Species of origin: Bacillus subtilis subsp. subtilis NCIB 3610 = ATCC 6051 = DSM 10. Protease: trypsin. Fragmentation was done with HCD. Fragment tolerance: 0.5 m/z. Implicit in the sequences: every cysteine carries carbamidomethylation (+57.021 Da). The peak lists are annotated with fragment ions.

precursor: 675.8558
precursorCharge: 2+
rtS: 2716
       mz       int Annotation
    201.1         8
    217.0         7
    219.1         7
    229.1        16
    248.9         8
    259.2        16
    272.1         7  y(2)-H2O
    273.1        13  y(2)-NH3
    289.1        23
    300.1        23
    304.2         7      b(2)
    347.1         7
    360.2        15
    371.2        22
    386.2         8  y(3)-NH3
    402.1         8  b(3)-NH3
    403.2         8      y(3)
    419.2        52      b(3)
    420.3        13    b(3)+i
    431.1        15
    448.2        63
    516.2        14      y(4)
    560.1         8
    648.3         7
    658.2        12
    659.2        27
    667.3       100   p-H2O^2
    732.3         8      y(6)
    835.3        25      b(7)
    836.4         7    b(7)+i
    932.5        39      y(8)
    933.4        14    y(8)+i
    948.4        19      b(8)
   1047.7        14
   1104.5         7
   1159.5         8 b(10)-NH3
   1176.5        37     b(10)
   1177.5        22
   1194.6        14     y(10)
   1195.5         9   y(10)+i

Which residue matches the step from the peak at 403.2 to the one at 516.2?
The residue mass of leucine or isoleucine (L/I) is 113.1, which matches the gap of 113.0.

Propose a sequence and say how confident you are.
  RFDSLSELLDR	high